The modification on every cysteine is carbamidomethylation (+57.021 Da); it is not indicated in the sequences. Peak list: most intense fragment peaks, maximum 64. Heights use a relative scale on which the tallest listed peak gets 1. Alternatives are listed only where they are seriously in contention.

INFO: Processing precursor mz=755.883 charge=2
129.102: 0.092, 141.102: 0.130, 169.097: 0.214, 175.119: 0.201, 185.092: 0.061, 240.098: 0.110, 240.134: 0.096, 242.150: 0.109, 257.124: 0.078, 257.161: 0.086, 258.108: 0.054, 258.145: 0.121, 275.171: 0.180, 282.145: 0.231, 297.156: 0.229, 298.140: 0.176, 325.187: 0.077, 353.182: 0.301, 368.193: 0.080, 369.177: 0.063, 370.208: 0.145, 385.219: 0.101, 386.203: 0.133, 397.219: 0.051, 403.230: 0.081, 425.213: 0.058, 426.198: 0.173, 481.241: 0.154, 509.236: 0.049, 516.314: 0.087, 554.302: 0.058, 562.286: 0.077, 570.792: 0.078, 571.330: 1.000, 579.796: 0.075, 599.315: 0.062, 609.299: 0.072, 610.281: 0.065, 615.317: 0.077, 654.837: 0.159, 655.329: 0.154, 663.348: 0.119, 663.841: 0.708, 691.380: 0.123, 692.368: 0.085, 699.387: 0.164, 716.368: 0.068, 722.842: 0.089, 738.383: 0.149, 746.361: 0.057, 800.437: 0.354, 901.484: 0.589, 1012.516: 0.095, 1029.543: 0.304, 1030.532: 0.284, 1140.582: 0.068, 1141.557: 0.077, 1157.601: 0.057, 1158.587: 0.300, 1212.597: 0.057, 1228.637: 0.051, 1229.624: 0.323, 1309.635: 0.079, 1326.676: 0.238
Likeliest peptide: (+43.01)-AAPAQQTTQPGGGKR
Confidence: 0.90
Mods: carbamylation on the N-terminus; Molecular formula: C61H103N23O22; Theoretical neutral mass: 1509.7648 Da; From protein: THUMP domain-containing protein 1 (THUMPD1, Q9NXG2); Taxon: Homo sapiens; Observed mass: 1509.751 Da; Stretches of unproven order: A1-A2, P10-K14
Peak identities:
  571.330 y6
  901.484 y9
  800.437 y8
  1029.543 y10
  297.156 PAQ internal
  175.119 y1
  699.387 y7
  654.837 y13-NH3^2+
  663.348 y13^2+
  240.134 APA internal
  1012.516 y10-NH3
  368.193 APAQ internal
  570.792 y11-NH3^2+
  1140.582 y11-NH3
  425.213 PAQQ internal
  554.302 y6-NH3
  1157.601 y11
  397.219 PGGGK internal
  1228.637 y12

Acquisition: The sample analysed here came from Homo sapiens. Conditions of this sample: clinical group: histologically normal; time: fetal; material: gut; extract: basic reversed-phase peptide fractionation; method: basic reversed-phase fractionation, LTQ Orbitrap Elite; fraction: 05. Cleavage enzyme: trypsin. Method used for fragmentation: HCD.